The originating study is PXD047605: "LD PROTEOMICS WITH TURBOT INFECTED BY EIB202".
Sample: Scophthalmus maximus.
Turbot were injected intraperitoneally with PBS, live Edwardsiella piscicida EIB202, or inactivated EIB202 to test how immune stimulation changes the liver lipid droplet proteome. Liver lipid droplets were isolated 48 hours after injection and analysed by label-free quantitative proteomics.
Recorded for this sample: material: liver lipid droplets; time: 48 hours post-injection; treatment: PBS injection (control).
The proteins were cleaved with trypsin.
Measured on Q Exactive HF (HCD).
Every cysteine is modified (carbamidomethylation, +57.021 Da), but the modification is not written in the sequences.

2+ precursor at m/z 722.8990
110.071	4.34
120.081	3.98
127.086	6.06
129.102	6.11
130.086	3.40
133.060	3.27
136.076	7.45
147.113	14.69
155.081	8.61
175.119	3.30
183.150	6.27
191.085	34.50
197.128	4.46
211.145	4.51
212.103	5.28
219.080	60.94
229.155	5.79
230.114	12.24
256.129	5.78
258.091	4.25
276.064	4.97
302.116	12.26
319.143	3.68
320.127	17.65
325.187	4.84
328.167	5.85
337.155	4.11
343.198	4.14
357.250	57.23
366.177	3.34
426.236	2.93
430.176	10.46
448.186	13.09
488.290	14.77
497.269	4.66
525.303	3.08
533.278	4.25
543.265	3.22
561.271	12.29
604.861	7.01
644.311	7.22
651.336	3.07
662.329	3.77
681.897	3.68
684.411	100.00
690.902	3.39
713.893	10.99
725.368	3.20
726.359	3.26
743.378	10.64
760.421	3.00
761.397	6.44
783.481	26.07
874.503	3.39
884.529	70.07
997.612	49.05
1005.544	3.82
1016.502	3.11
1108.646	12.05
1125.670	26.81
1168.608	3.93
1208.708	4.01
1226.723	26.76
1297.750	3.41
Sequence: M[Oxidation]ATQLTVPVMPIK
P(correct): 99%
Close rivals: none close
Formula: C64H113N15O18S2
Mass error: +0.3 ppm
Backbone bonds with an ion: 10 of 12
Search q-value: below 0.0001
Protein: 60S ribosomal protein L13 (rpl13, A0A2U9BCE2)
Residues: 146-158
Protein's organism: Scophthalmus maximus
Peaks accounted for:
110.071	4.34 <?>
120.081	3.98 <?>
127.086	6.06 <?>
129.102	6.11 <y1-H2O>
130.086	3.40 <y1-NH3>
133.060	3.27 <?>
136.076	7.45 <?>
147.113	14.69 <y1>
155.081	8.61 <b2-CH4SO>
175.119	3.30 <?>
183.150	6.27 <PI-CO internal>
191.085	34.50 <a2>
197.128	4.46 <VP internal>
211.145	4.51 <PI internal>
212.103	5.28 <TQ-H2O internal>
219.080	60.94 <b2>
229.155	5.79 <?>
230.114	12.24 <TQ internal>
256.129	5.78 <b3-CH4SO>
258.091	4.25 <?>
276.064	4.97 <?>
302.116	12.26 <b3-H2O>
319.143	3.68 <?>
320.127	17.65 <b3>
325.187	4.84 <TQL-H2O internal>
328.167	5.85 <PVM internal>
337.155	4.11 <?>
343.198	4.14 <TQL internal>
357.250	57.23 <y3>
366.177	3.34 <?>
426.236	2.93 <?>
430.176	10.46 <b4-H2O>
448.186	13.09 <b4>
488.290	14.77 <y4>
497.269	4.66 <b5-CH4SO>
525.303	3.08 <?>
533.278	4.25 <a5>
543.265	3.22 <b5-H2O>
561.271	12.29 <b5>
604.861	7.01 <y11-H2O 2+>
644.311	7.22 <b6-H2O>
651.336	3.07 <?>
662.329	3.77 <?>
681.897	3.68 <?>
684.411	100.00 <y6>
690.902	3.39 <p-CH4SO 2+>
713.893	10.99 <p-H2O 2+>
725.368	3.20 <?>
726.359	3.26 <?>
743.378	10.64 <b7-H2O>
760.421	3.00 <?>
761.397	6.44 <?>
783.481	26.07 <y7>
874.503	3.39 <?>
884.529	70.07 <y8>
997.612	49.05 <y9>
1005.544	3.82 <?>
1016.502	3.11 <?>
1108.646	12.05 <y10-NH3>
1125.670	26.81 <y10>
1168.608	3.93 <?>
1208.708	4.01 <y11-H2O>
1226.723	26.76 <y11>
1297.750	3.41 <y12>